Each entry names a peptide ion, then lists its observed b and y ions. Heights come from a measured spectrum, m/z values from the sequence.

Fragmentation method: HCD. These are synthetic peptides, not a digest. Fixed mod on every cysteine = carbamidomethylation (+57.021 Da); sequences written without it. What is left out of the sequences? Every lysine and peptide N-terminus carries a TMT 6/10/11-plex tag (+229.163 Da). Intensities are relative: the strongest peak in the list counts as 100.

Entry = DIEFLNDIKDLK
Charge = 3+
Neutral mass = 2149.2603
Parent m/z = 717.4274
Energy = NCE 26
m/z (Th)  I         annotation
345.197   11        b_1
376.276   8         y_1
458.281   5         b_2
481.326   6         y_4^2
489.360   34        y_2
537.868   100       y_5^2
587.324   9         b_3
595.381   3         y_6^2
604.387   5         y_3
652.403   4         y_7^2
708.945   5         y_8^2
734.392   4         b_4
782.479   10        y_9^2
831.461   48        b_10^2
847.000   9         y_10^2
888.003   5         b_11^2
903.542   10        y_11^2
1076.546  35        b_7
1189.630  3         b_8
//

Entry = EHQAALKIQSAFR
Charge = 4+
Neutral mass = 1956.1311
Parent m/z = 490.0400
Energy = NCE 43
m/z (Th)  I         annotation
175.119   33        y_1
248.639   27        b_2^2
312.669   83        b_3^2
322.187   6         y_2
348.187   34        b_4^2
359.213   100       b_1
360.224   13        y_7^3
361.203   2         y_6^2
383.706   9         b_5^2
393.224   6         y_3
397.919   1         y_8^3
412.920   5         b_7^3
445.277   1         y_10^3
480.257   19        y_4
496.272   83        b_2
522.312   2         b_10^3
539.832   13        y_7^2
596.374   13        y_8^2
608.315   13        y_5
618.877   2         b_7^2
624.330   5         b_3
631.893   14        y_9^2
667.411   12        y_10^2
695.367   3         b_4
721.399   11        y_6
731.441   1         y_11^2
766.405   3         b_5
879.489   1         b_6
//

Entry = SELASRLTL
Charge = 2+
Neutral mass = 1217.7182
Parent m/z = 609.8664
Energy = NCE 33
m/z (Th)  I         annotation
233.150   67        y_2
437.253   100       b_6^2
446.245   67        b_2
544.319   67        b_8^2
630.366   33        b_4
//

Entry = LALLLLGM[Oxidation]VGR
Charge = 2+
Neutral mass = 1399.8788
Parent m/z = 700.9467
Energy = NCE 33
m/z (Th)  I         annotation
175.119   25        y_1
343.254   100       b_1
414.291   75        b_2
527.375   75        b_3
535.266   25        y_5
640.460   75        b_4
753.544   75        b_5
761.434   25        y_7
866.628   25        b_6
923.649   25        b_7
1058.639  50        y_10
//

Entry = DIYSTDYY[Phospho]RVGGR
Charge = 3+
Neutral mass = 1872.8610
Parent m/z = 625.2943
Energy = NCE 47
m/z (Th)  I         annotation
175.119   23        y_1
232.140   7         y_2
272.669   3         y_5^2
289.162   29        y_3
345.197   100       b_1
388.230   25        y_4
394.184   1         y_6^2
458.281   58        b_2
475.716   13        y_7^2
621.345   22        b_3
627.269   1         y_10^2
708.377   7         b_4
809.424   1         b_5
924.451   10        b_6
//

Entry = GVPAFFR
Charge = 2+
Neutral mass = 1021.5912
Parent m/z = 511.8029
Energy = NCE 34
m/z (Th)  I         annotation
175.119   82        y_1
287.192   27        b_1
322.187   5         y_2
386.260   77        b_2
554.350   95        b_4
637.346   64        y_5
701.418   100       b_5
736.414   9         y_6
848.487   27        b_6
//

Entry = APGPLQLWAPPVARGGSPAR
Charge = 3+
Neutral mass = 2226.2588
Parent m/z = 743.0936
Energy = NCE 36
m/z (Th)  I         annotation
175.119   24        y_1
301.207   48        b_1
455.282   12        b_3
532.802   24        y_11^2
544.284   8         y_6
568.320   12        y_12^2
661.360   16        y_13^2
665.418   8         b_5
717.902   12        y_14^2
781.931   8         y_15^2
793.477   20        b_6
887.000   8         y_17^2
906.561   20        b_7
915.510   8         y_18^2
964.037   100       y_19^2
1027.081  12        b_19^2
1064.596  16        y_11
1092.640  4         b_8
1135.633  4         y_12
1163.677  8         b_9
//

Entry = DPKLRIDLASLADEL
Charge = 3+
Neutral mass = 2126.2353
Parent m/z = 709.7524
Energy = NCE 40
m/z (Th)  I         annotation
132.102   30        y_1
261.145   3         y_2
345.197   100       b_1
456.800   4         b_4^2
534.850   7         b_5^2
648.906   66        b_7^2
705.448   15        b_8^2
740.966   26        b_9^2
784.482   72        b_10^2
841.024   19        b_11^2
876.543   8         b_12^2
892.030   4         y_14^2
934.056   35        b_13^2
998.578   4         b_14^2
//

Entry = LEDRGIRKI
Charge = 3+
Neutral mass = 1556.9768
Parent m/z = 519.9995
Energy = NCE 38
m/z (Th)  I         annotation
343.254   6         b_1
372.216   3         b_4^2
408.287   12        y_5^2
472.297   14        b_2
486.337   100       y_6^2
489.360   7         y_2
543.851   11        y_7^2
587.324   66        b_3
608.372   4         y_8^2
743.425   2         b_4
815.566   3         y_5
//

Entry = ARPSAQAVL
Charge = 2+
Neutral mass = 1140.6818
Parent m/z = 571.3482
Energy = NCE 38
m/z (Th)  I         annotation
132.102   7         y_1
231.170   10        y_2
301.207   1         b_1
321.200   2         b_4^2
356.719   8         b_5^2
420.748   54        b_6^2
421.248   19        y_8^2
456.267   100       b_7^2
457.308   4         b_2
505.801   71        b_8^2
685.388   1         y_7
712.430   2         b_5
840.489   11        b_6
841.489   6         y_8
911.526   27        b_7
1010.594  4         b_8
//

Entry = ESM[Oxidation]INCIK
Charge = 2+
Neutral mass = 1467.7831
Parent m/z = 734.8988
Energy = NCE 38
m/z (Th)  I         annotation
359.213   74        b_1
376.276   100       y_1
446.245   41        b_2
489.360   29        y_2
593.280   13        b_3
649.390   27        y_3
706.364   4         b_4
763.433   36        y_4
820.407   4         b_5
876.517   15        y_5
980.438   3         b_6
1093.522  3         b_7
1110.585  2         y_7
//

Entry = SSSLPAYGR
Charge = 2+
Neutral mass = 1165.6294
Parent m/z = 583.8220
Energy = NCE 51
m/z (Th)  I         annotation
175.119   53        y_1
232.140   17        y_2
317.202   22        b_1
395.204   6         y_3
404.234   34        b_2
466.241   3         y_4
491.266   100       b_3
563.294   19        y_5
604.350   58        b_4
676.378   3         y_6
701.403   5         b_5
772.440   5         b_6
850.442   3         y_8
//